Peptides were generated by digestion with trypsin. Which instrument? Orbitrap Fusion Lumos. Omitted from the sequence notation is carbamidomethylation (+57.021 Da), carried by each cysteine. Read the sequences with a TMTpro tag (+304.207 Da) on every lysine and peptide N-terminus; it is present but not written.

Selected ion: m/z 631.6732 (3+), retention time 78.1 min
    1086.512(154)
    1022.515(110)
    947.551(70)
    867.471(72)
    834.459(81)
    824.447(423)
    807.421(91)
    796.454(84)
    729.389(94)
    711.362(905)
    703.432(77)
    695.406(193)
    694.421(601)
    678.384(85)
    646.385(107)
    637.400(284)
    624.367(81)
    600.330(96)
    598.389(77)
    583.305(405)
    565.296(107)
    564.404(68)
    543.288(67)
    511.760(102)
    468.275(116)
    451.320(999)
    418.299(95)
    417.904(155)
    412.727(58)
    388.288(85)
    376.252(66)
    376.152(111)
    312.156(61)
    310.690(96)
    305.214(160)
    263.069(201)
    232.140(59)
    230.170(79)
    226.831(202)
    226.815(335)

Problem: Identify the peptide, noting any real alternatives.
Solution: YDQLM[+15.9949]DLGWK
ID confidence: 0.99

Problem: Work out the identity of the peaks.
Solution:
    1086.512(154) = b6
    1022.515(110) = b6-CH4SO
    947.551(70) = n/a
    867.471(72) = n/a
    834.459(81) = n/a
    824.447(423) = b4
    807.421(91) = b4-NH3
    796.454(84) = a4
    729.389(94) = n/a
    711.362(905) = b3
    703.432(77) = n/a
    695.406(193) = n/a
    694.421(601) = y3
    678.384(85) = n/a
    646.385(107) = n/a
    637.400(284) = y2
    624.367(81) = n/a
    600.330(96) = n/a
    598.389(77) = n/a
    583.305(405) = b2
    565.296(107) = b2-H2O
    564.404(68) = n/a
    543.288(67) = n/a
    511.760(102) = n/a
    468.275(116) = b1
    451.320(999) = y1
    418.299(95) = n/a
    417.904(155) = n/a
    412.727(58) = n/a
    388.288(85) = n/a
    376.252(66) = n/a
    376.152(111) = int(LM[+15.9949]D)
    312.156(61) = n/a
    310.690(96) = y2-NH3++
    305.214(160) = tag ion
    263.069(201) = int(M[+15.9949]D)
    232.140(59) = n/a
    230.170(79) = n/a
    226.831(202) = n/a
    226.815(335) = n/a